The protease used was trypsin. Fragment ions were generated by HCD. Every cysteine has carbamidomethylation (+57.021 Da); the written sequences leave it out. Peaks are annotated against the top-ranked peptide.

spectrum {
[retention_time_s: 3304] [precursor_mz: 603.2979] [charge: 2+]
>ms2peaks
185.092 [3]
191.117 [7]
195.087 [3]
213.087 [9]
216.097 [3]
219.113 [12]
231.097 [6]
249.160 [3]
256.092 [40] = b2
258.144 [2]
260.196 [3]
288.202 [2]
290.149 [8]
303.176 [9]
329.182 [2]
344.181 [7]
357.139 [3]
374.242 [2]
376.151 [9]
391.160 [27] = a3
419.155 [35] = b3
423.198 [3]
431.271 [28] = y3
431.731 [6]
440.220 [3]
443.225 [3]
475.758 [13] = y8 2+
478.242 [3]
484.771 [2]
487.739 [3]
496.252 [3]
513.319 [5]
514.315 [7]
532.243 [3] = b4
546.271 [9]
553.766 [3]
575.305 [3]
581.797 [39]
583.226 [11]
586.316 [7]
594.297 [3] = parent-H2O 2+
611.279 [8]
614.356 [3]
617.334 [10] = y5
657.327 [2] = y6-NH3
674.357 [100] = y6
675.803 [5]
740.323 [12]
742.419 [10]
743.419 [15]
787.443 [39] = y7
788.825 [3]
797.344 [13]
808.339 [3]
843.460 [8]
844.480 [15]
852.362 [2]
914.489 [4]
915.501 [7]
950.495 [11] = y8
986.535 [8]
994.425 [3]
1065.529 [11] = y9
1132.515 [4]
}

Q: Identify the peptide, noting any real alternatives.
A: {"[Carbamyl]-PDYLGADQRK": 0.99}

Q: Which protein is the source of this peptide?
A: 26S proteasome regulatory subunit 7 (PSMC2, P35998), residues 2 to 11.

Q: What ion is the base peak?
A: Assignment for m/z 674.357: y6, i.e. the last 6 residues (GADQRK), charge 1+.

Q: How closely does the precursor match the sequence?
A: m/z (calc) = 603.2991; error = -2.0 ppm.